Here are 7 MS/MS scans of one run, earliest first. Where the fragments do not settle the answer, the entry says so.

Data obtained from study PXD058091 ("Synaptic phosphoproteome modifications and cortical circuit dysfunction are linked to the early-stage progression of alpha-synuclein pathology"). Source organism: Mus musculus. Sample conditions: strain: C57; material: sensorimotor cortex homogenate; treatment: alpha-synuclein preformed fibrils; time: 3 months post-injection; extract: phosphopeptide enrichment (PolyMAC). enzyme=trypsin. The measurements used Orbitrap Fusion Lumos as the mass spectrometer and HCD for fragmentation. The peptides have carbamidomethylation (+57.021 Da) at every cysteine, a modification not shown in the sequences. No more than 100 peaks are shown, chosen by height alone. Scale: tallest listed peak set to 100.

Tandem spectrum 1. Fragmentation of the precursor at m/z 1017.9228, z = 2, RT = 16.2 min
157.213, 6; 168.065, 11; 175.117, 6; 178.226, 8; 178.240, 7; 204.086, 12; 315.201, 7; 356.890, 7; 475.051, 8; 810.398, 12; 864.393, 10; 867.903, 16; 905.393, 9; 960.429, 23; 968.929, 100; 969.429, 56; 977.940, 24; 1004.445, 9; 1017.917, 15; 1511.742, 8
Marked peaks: 175.117 is y1; 810.398 is y15-H3PO4^2+; 864.393 is b7; 867.903 is y16-H3PO4^2+; 905.393 is y9; 968.929 is precursor-H3PO4^2+; 969.429 is precursor-H3PO4^2+ isotope; 1004.445 is y10; 1017.917 is precursor^2+
Top hit: SDDFKRDS(ph)VSGGGPCTNR
Posterior probability: 0.85
Not ruled out: nothing close
Formula: C77H124N27O34PS | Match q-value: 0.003 | Measured neutral mass: 2033.831 Da

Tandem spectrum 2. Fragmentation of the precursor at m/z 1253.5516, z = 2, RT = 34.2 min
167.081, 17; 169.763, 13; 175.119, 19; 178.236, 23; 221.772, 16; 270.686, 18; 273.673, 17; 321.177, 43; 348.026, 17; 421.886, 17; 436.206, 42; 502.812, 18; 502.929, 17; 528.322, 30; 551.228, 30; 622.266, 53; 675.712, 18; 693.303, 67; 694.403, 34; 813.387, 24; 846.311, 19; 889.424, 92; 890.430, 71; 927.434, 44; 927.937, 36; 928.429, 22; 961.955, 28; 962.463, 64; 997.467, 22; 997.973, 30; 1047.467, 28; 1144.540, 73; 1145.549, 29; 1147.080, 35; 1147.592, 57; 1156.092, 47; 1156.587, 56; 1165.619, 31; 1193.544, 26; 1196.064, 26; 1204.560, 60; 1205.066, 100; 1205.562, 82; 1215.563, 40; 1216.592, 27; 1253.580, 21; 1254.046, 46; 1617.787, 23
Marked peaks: 321.177 is y3; 436.206 is y4; 551.228 is y5; 622.266 is y6; 693.303 is y7; 889.424 is y9; 890.430 is y9 isotope; 961.955 is y21-H3PO4^2+; 997.467 is y22-H3PO4^2+; 997.973 is y22-H3PO4^2+ isotope; 1144.540 is y12; 1145.549 is y12 isotope; 1193.544 is b13-H3PO4; 1204.560 is precursor-H3PO4^2+; 1205.066 is precursor-H3PO4^2+ isotope; 1205.562 is precursor-H3PO4^2+ 2nd isotope
Top hit: GLEDAPSPS(ph)KGGDAPSAPVAADDSSK
Posterior probability: 0.60
Not ruled out: GLEDAPS(ph)PSKGGDAPSAPVAADDSSK (0.25)
Measured neutral mass: 2505.089 Da

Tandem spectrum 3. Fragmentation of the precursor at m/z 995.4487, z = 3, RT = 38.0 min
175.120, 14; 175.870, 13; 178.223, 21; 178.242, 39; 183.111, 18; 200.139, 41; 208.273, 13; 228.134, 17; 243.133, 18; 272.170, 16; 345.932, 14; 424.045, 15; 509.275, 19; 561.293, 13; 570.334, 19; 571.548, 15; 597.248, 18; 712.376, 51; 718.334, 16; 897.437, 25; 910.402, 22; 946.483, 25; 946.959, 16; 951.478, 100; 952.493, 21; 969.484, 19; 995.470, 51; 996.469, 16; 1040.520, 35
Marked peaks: 175.120 is y1; 200.139 is a2; 228.134 is b2; 243.133 is internal LE; 272.170 is y2; 509.275 is b5-H2O; 712.376 is y6; 951.478 is b9-H2O; 969.484 is b9; 1040.520 is y9
Top hit: QVLEGQSQVVEDAS(ph)PCHAQEPQSQPR
Posterior probability: 0.45
Not ruled out: QVLEGQS(ph)QVVEDASPCHAQEPQSQPR (0.10)
Measured neutral mass: 2983.324 Da

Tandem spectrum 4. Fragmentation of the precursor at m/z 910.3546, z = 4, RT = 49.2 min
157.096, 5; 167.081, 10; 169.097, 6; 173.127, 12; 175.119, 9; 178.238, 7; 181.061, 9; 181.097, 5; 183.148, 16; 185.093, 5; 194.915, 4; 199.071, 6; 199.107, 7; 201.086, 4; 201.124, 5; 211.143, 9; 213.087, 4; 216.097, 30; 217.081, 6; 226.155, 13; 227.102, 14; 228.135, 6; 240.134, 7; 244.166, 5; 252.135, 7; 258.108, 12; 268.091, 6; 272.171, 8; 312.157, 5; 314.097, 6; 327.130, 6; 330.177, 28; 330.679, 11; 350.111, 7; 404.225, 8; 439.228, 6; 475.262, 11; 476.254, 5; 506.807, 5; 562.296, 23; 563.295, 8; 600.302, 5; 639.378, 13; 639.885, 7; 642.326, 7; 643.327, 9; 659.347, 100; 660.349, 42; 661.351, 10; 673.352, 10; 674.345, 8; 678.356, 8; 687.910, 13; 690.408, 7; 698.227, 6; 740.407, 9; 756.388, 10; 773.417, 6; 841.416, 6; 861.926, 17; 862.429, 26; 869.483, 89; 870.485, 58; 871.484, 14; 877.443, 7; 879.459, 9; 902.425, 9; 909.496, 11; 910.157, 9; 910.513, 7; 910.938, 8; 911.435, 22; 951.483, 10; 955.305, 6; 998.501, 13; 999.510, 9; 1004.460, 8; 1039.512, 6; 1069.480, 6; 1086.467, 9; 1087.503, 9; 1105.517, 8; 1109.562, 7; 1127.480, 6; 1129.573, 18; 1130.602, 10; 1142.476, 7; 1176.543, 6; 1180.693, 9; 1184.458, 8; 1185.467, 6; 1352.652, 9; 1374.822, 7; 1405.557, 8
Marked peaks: 175.119 is y1; 199.071 is b2-NH3; 216.097 is b2; 330.177 is y7^2+; 330.679 is y7^2+ isotope; 404.225 is y4; 475.262 is y5; 562.296 is y6; 563.295 is y6 isotope; 642.326 is y7-NH3; 659.347 is y7; 660.349 is y7 isotope; 661.351 is y7 2nd isotope; 869.483 is y9; 870.485 is y9 isotope; 871.484 is y9 2nd isotope; 1109.562 is y11-NH3; 1184.458 is y31^3+
Top hit: SQS(ph)ELDDQHDYDS(ph)VASDEDTDQEPLPSAGATR
Posterior probability: 0.25
Not ruled out: SQS(ph)ELDDQHDYDSVAS(ph)DEDTDQEPLPSAGATR (0.15); SQSELDDQHDYDS(ph)VAS(ph)DEDTDQEPLPSAGATR (0.15); SQS(ph)ELDDQHDY(ph)DSVASDEDTDQEPLPSAGATR (0.10)
Measured neutral mass: 3637.389 Da

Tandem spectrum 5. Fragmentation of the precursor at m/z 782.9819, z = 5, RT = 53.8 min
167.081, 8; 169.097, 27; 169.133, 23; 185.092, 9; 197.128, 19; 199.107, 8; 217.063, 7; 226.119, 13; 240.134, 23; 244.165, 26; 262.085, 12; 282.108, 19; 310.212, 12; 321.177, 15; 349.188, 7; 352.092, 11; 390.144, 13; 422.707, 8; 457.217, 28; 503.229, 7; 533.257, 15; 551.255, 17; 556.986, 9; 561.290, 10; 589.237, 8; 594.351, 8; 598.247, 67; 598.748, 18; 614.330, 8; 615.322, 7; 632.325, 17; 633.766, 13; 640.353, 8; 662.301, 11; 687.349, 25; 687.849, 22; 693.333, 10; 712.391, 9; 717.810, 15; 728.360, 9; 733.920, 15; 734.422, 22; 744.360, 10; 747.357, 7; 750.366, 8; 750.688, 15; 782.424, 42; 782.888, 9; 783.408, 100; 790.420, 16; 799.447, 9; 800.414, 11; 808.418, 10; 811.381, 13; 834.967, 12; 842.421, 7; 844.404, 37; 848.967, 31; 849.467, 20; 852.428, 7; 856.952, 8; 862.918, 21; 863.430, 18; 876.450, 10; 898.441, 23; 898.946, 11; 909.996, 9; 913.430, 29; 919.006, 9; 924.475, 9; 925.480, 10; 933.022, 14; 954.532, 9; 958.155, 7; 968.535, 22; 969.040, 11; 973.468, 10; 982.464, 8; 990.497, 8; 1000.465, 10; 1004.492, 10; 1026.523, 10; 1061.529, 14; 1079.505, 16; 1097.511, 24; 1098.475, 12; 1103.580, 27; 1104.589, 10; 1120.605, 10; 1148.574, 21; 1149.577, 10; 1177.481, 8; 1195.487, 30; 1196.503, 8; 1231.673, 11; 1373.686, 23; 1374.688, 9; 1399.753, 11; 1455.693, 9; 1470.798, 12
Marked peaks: 262.085 is b2; 321.177 is y3; 390.144 is b3; 503.229 is b4; 533.257 is y5; 662.301 is y6; 687.349 is y13^2+; 687.849 is y13^2+ isotope; 744.360 is b13-H3PO4^2+; 808.418 is y22^3+; 842.421 is b7-NH3; 1148.574 is y11; 1149.577 is y11 isotope; 1373.686 is y13; 1374.688 is y13 isotope
Top hit: M(ox)NQLLSRT(ph)PALS(ph)PQRPLTTQQPQSGTLKEPDSSK
Posterior probability: 0.55
Not ruled out: M(ox)NQLLS(ph)RTPALS(ph)PQRPLTTQQPQSGTLKEPDSSK (0.10); M(ox)NQLLS(ph)RT(ph)PALSPQRPLTTQQPQSGTLKEPDSSK (0.10)
Measured neutral mass: 3909.873 Da

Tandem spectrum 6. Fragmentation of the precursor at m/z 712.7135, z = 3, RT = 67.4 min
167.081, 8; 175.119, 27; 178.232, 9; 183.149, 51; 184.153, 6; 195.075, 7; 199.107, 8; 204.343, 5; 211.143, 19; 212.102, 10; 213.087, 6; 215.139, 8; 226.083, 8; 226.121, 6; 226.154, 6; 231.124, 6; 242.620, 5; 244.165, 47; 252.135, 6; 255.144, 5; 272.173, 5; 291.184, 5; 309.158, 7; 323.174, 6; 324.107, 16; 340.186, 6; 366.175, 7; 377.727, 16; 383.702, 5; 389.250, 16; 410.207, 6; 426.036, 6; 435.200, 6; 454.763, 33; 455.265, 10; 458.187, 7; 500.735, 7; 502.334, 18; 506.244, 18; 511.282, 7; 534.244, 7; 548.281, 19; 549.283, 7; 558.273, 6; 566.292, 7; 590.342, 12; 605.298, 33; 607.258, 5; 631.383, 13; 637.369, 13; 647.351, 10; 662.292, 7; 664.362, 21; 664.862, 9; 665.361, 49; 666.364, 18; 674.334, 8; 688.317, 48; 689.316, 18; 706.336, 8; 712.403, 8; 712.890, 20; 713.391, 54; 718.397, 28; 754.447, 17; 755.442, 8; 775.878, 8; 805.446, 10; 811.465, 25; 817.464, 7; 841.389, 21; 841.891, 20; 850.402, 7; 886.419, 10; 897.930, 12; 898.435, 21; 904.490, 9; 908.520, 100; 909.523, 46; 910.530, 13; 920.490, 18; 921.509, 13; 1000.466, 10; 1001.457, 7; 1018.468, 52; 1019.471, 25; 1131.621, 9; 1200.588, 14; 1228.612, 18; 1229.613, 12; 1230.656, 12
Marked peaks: 212.102 is internal GGP; 226.154 is y2-H2O; 244.165 is y2; 252.135 is internal PGP; 309.158 is internal PGPG; 324.107 is b2; 366.175 is internal PGPGG; 377.727 is y8^2+; 410.207 is internal PTGGP; 454.763 is y10^2+; 455.265 is y10^2+ isotope; 500.735 is b10-H2O^2+; 534.244 is b4; 558.273 is b11^2+; 688.317 is b6-H2O; 689.316 is b6-H2O isotope; 706.336 is b6; 754.447 is y8; 811.465 is y9; 886.419 is b8-H2O; 908.520 is y10; 909.523 is y10 isotope; 910.530 is y10 2nd isotope; 920.490 is b10-H3PO4; 1000.466 is b10-H2O; 1001.457 is b10-NH3; 1018.468 is b10; 1019.471 is b10 isotope; 1228.612 is b12; 1229.613 is b12 isotope
Top hit: RS(ph)PLATPTGGPLPGPGGSLVPK
Posterior probability: 0.90
Not ruled out: nothing close
Formula: C92H155N26O30P | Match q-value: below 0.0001 | Measured neutral mass: 2135.119 Da

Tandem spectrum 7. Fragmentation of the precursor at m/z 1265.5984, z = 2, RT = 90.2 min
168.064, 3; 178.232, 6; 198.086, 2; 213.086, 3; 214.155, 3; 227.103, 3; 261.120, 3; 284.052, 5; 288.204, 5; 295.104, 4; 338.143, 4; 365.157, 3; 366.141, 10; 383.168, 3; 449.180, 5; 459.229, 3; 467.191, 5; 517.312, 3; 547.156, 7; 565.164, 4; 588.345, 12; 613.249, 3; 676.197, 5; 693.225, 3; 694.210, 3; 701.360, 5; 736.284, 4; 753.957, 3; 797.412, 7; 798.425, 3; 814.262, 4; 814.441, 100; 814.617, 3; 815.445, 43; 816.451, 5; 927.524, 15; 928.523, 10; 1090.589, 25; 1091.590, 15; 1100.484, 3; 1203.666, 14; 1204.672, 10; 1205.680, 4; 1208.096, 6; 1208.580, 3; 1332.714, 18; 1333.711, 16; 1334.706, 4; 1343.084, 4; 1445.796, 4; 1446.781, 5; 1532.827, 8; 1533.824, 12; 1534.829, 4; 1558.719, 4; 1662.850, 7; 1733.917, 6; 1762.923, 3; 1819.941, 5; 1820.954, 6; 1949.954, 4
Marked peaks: 227.103 is internal PE; 288.204 is y2; 383.168 is b4-H3PO4; 517.312 is y4; 565.164 is b5-NH3; 588.345 is y5; 693.225 is b6-H2O; 694.210 is b6-NH3; 797.412 is y7-NH3; 814.441 is y7; 815.445 is y7 isotope; 816.451 is y7 2nd isotope; 927.524 is y8; 928.523 is y8 isotope; 1090.589 is y9; 1091.590 is y9 isotope; 1100.484 is b11-H3PO4; 1203.666 is y10; 1204.672 is y10 isotope; 1205.680 is y10 2nd isotope; 1332.714 is y11; 1333.711 is y11 isotope; 1334.706 is y11 2nd isotope; 1445.796 is y12; 1532.827 is y13; 1533.824 is y13 isotope; 1534.829 is y13 2nd isotope; 1819.941 is y16; 1820.954 is y16 isotope
Top hit: QNS(ph)ATESAESIEIYIPEAQTRL
Posterior probability: 0.80
Not ruled out: QNSAT(ph)ESAESIEIYIPEAQTRL (0.10)
Measured neutral mass: 2529.182 Da